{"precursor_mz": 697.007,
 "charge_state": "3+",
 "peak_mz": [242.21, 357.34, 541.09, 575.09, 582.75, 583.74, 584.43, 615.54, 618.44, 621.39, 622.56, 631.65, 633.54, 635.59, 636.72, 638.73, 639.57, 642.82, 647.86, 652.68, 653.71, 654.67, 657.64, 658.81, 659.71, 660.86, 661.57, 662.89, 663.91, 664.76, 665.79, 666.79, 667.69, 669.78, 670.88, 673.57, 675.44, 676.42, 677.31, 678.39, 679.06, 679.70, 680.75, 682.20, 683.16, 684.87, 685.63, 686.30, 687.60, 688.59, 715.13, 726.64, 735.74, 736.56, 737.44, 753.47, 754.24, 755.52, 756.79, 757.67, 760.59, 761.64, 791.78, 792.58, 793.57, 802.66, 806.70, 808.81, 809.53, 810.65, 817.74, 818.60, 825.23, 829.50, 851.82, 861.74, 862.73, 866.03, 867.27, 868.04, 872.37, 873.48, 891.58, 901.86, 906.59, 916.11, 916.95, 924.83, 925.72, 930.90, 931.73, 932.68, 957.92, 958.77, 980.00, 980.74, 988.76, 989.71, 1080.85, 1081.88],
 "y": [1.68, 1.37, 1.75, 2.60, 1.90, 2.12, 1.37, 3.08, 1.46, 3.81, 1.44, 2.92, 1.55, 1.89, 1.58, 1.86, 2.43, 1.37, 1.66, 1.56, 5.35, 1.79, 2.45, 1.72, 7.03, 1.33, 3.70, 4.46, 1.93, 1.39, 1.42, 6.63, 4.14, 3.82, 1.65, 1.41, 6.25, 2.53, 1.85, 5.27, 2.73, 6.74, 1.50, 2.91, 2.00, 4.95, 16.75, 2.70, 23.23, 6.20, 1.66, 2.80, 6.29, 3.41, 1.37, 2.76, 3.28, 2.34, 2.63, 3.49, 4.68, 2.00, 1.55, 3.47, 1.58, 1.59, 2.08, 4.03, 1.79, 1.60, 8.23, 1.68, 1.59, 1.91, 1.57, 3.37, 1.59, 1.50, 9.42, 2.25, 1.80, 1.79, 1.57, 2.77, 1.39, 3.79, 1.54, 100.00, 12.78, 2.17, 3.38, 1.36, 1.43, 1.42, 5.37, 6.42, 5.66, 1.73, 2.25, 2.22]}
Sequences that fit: {"LQDVQDELEKVNEEASDK": 0.80}
Marked peaks:
678.39: y6
753.47: y13(2+)
817.74: y14(2+)
867.27: y15(2+)
924.83: y16(2+)

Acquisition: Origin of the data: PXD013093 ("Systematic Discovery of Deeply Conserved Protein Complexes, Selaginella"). The sample comes from Selaginella moellendorffii. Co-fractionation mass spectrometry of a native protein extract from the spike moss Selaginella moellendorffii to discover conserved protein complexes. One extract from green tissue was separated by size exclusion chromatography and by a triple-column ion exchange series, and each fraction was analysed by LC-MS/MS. Conditions of this sample: run type: fraction series; material: green tissue; extract: native protein extract, size exclusion chromatography; fraction: SEC fraction 20. Peptides were produced with trypsin as the protease. Note that the instrument was Orbitrap Fusion Lumos. The fragment scans are low resolution (about ±0.5 m/z).